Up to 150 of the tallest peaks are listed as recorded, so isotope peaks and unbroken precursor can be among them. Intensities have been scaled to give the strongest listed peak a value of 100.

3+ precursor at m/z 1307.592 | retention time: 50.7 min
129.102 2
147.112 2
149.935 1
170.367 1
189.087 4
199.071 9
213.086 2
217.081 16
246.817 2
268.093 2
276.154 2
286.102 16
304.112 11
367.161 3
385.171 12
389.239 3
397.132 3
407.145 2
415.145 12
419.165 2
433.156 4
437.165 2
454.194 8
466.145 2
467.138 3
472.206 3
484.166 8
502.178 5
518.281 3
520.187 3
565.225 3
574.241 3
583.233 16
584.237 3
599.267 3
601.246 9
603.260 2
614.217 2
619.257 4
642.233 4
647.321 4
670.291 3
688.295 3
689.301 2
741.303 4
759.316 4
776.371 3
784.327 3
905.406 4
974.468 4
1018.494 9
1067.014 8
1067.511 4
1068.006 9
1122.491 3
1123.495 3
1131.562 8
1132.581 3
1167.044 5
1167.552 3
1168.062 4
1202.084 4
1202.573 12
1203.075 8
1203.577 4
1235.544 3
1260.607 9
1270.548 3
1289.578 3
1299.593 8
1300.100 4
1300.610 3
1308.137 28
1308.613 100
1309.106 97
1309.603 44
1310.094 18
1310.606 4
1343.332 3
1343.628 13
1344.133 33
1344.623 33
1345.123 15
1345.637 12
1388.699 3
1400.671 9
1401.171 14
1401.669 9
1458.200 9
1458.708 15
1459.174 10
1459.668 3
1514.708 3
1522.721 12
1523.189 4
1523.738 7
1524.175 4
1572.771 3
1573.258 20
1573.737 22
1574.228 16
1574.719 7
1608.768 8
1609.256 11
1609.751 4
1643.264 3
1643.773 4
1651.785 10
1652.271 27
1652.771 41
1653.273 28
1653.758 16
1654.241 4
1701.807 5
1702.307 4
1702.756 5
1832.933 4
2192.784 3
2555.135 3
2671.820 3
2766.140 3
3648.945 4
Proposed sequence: SESESVSATEDLAPDAAQGEDNSEIKELLEEEEIEK - 0.99
Mods: none
Molecular formula: C161H258N40O73
Calculated mass: 3919.7706 Da
Intensity explained: 23%
Source protein: Bridging integrator 2 (BIN2, Q9UBW5)
Measured neutral mass: 3919.754 Da
Order taken from the database: S1-E2, S7-L12, A13-D15, A16-Q18, G19-I25
Assigned peaks:
y24++ isotope: 1344.13
b3-H2O: 286.10
b2: 217.08
y24++: 1343.63
b4-H2O: 415.15
b3: 304.11
y30++: 1651.79
b6-H2O: 601.25
y10: 1260.61
y8: 1018.49
b2-H2O: 199.07
y18++ 2nd isotope: 1068.01
y9: 1131.56
y18++: 1067.01
y23-NH3++: 1299.59
b5-H2O: 502.18
y30-NH3++ isotope: 1643.77
b8-H2O: 759.32
y5: 647.32
y7: 905.41
b4: 433.16
y18++ isotope: 1067.51
y21++: 1202.08
b6: 619.26
a2: 189.09
y23-NH3++ isotope: 1300.10
b5: 520.19
y23-NH3++ 2nd isotope: 1300.61
y11: 1388.70
y30-NH3++: 1643.26
b12: 1235.54
y6: 776.37
y3: 389.24
y4: 518.28
y1: 147.11
y2: 276.15
y1-H2O: 129.10

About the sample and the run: Species: Homo sapiens. The digestion used trypsin. Peptide fragmentation: HCD.